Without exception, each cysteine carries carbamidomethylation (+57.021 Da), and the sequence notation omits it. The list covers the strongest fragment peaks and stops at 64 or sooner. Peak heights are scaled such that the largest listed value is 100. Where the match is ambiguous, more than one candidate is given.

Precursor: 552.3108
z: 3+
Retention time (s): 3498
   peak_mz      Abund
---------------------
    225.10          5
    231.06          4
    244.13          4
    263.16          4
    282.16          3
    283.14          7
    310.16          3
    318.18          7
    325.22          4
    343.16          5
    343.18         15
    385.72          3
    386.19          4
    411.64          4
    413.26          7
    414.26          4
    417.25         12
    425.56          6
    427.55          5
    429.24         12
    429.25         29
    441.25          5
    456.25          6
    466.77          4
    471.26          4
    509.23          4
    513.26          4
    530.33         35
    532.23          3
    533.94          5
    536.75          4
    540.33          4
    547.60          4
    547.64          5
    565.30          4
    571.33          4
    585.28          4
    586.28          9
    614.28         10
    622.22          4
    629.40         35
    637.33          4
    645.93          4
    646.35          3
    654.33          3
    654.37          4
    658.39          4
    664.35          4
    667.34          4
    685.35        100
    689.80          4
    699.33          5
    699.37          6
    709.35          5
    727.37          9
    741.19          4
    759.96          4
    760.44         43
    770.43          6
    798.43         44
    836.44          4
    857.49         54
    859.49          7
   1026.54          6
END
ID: VKDVGADIPMVLVGNK - very likely, 90%
PTMs: none
Explained intensity: 62%
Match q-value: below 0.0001
Precursor neutral mass: 1653.911 Da
Marked peaks: b7 = 685.35 | y8 = 857.49 | b8 = 798.43 | y7 = 760.44 | y5 = 530.33 | y6 = 629.40 | y8^2 = 429.25 | b7^2 = 343.18 | y4 = 417.25 | y3 = 318.18 | b10 = 1026.54 | internal DVGA = 343.16 | b7-H2O = 667.34 | y2-NH3 = 244.13

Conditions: This one is from Adineta vaga. Sample details: material: whole animal soluble protein extract. The proteins underwent trypsin digestion. Which instrument? timsTOF Pro.